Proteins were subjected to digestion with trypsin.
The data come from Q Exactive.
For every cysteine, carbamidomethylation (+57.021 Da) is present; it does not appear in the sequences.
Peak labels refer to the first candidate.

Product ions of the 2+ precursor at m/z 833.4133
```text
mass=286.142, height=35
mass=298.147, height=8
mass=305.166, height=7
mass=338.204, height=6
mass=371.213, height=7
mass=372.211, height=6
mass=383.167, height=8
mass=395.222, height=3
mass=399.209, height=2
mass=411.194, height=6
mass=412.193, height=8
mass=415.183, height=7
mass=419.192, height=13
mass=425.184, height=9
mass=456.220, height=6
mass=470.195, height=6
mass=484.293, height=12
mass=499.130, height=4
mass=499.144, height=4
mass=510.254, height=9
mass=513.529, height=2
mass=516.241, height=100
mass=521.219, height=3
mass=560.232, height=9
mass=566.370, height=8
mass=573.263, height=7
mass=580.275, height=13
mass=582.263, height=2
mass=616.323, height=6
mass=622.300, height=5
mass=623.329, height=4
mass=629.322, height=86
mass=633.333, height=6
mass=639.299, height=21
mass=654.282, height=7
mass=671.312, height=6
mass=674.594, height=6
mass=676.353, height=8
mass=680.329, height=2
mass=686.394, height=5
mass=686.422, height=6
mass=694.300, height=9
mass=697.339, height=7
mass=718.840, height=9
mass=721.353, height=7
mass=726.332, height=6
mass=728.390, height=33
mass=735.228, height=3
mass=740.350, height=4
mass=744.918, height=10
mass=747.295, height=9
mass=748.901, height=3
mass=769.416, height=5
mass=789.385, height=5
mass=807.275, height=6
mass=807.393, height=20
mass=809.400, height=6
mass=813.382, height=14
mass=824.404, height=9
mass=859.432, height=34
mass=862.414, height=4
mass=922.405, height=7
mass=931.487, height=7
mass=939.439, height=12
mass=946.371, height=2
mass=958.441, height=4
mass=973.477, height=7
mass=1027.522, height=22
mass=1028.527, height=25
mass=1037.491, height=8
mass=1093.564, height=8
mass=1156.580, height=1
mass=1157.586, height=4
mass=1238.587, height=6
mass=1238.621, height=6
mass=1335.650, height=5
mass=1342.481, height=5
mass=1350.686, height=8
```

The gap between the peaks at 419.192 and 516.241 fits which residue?
Difference 97.049, in line with proline (P) (residue mass 97.053).

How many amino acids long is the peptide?
Residues: 15.

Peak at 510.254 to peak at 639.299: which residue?
Taking the difference yields 129.045, in agreement with glutamate (E), residue mass 129.043.

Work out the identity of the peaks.
b(3)	338.204
b(4)	395.222
internal-LGDE	415.183
y(3)	419.192
b(5)	510.254
y(4)	516.241
y(5)	629.322
b(6)	639.299
y(13)++	721.353
y(6)	728.390
b(8)-H2O	789.385
b(8)	807.393
precursor-H2O++	824.404
y(7)	859.432
y(9)	1027.522
y(9) M+1	1028.527
b(10)	1037.491
y(10)	1156.580

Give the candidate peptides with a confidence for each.
1. [-17.0265]-QILGDEPAMVLPDER (secure, 99%)

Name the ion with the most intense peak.
m/z 516.241 is labelled y(4), which refers to the last 4 residues (PDER), charge 1+.

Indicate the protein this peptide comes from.
Mitochondrial NADH:ubiquinone oxidoreductase 13 kDa subunit (CHLRE_03g204650v5, Q6QIV9), residues 125 to 139.